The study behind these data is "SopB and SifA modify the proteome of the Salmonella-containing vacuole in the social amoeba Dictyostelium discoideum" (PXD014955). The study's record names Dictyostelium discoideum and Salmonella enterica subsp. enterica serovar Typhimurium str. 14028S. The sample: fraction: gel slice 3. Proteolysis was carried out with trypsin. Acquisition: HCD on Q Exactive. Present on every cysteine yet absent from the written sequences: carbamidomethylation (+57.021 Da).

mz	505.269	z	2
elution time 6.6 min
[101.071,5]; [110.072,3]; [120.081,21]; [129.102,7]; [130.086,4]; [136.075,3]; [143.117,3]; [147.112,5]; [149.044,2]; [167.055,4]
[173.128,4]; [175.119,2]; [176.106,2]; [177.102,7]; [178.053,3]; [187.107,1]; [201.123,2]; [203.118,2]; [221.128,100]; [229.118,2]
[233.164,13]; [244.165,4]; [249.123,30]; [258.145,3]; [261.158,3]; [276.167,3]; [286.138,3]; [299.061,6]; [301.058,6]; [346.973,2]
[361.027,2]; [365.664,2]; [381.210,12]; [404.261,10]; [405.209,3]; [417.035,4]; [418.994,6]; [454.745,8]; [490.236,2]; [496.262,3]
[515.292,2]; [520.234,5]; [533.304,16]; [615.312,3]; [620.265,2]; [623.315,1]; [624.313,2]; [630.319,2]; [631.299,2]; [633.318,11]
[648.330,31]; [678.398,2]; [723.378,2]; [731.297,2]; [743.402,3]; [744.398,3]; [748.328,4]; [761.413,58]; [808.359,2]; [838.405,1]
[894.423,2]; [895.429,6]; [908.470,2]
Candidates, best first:
1. TFLDETRK - firm, 99%
Modified residues: none | Formula: C44H72N12O15 | Calculated mass: 1008.5240 Da | Backbone bonds with an ion: 6 of 7 | Protein match: Major vault protein alpha (mvpA, P34118) | Location: 233-240 | Observed mass: 1008.523 Da
Annotated peaks: 120.081 imm(F); 129.102 y1-18; 130.086 y1-17; 147.112 y1; 201.123 internal LD-28; 221.128 a2; 229.118 internal LD; 233.164 internal FL-28; 249.123 b2; 261.158 internal FL; 381.210 y6^2; 404.261 y3; 454.745 y7^2; 496.262 prec-18^2; 515.292 y4-18; 533.304 y4; 630.319 y5-18; 631.299 y5-17; 648.330 y5; 743.402 y6-18; 761.413 y6